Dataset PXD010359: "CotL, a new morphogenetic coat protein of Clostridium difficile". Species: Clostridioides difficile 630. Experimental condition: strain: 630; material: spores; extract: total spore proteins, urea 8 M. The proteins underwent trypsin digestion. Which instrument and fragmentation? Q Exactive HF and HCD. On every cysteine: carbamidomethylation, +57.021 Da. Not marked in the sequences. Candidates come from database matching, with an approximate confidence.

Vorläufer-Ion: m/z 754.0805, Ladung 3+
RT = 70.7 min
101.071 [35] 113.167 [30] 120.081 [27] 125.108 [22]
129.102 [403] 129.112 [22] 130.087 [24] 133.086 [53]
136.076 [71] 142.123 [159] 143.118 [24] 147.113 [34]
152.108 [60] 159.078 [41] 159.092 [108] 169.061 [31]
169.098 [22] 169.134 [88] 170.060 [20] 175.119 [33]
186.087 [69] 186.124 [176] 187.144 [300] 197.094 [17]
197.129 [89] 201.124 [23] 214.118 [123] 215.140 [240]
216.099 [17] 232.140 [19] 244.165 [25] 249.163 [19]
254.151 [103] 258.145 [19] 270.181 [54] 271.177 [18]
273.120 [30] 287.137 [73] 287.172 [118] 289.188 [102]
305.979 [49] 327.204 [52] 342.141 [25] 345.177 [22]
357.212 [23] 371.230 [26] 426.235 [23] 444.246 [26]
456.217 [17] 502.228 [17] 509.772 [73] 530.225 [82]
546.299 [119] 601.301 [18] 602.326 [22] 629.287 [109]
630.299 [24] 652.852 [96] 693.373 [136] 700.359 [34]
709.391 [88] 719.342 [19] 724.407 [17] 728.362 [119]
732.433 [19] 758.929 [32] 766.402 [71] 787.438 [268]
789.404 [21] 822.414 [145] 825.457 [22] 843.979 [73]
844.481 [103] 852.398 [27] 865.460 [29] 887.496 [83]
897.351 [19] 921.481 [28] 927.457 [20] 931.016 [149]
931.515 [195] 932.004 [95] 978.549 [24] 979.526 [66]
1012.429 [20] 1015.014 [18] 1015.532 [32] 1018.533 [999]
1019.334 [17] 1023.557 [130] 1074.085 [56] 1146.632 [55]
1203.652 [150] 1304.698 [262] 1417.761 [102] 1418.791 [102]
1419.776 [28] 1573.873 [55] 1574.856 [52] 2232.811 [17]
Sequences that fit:
  LTGQSSIGVITGKPVEFGGSLGR, firm
PTMs: none
Elemental formula: C99H166N28O32
Error: -1.2 ppm
Bonds covered: 18 of 22
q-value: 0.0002
Measured neutral mass: 2259.220 Da
Annotation: 101.071 = immonium Q, 120.081 = immonium F, 129.112 = immonium R, 159.078 = int. TG, 175.119 = y1, 186.087 = int. GQ, 186.124 = int. GK, 187.144 = a2, 197.129 = b2-H2O, 201.124 = int. SI, 215.140 = b2, 216.099 = int. QS, 232.140 = y2, 244.165 = a3, 254.151 = b3-H2O, 258.145 = int. SIG, 270.181 = int. IGV, 273.120 = int. GQS, 287.137 = int. TGQ, 287.172 = int. TGK, 345.177 = int. SSIG, 357.212 = int. SIGV, 371.230 = int. GVIT, 509.772 = y10++, 546.299 = y6, 602.326 = y12++, 652.852 = y13++, 693.373 = y7, 709.391 = y14++, 758.929 = y15++, 787.438 = y16++, 822.414 = y8, 825.457 = b9-H2O, 843.979 = y17++, 844.481 = y17++ iso1, 887.496 = y18++, 921.481 = y9, 931.016 = y19++, 931.515 = y19++ iso1, 1018.533 = y10, 1023.557 = y21++, 1074.085 = y22++, 1146.632 = y11, 1203.652 = y12, 1304.698 = y13, 1573.873 = y16